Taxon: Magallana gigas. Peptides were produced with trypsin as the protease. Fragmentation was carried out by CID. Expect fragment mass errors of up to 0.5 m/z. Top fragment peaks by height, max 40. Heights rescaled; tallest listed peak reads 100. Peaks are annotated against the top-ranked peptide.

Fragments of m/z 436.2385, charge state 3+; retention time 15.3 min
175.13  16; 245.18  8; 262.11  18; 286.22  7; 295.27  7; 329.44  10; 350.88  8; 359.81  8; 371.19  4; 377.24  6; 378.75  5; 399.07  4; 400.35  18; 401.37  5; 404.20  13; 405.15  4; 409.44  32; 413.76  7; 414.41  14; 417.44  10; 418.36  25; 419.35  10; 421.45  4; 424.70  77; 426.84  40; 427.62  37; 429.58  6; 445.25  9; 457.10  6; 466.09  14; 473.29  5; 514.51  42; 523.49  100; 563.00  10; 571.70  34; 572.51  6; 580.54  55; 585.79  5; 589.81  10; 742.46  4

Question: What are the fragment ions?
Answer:
* 409.44 = y7++
* 466.09 = y8++ +L
* 523.49 = y9++ +D
* 580.54 = y10++ +N
* 262.11 = b2+ +FN
* 377.24 = b3+ +D
* 424.70 = b7++
* 400.35 = y7-H2O++
* 245.18 = b2-NH3+
* 473.29 = b4-NH3+
* 350.88 = b6-H2O++ or y6-H2O++
* 359.81 = y6++ or b6++

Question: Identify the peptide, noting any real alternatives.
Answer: FNDLVEEGKKK
P(correct): 99%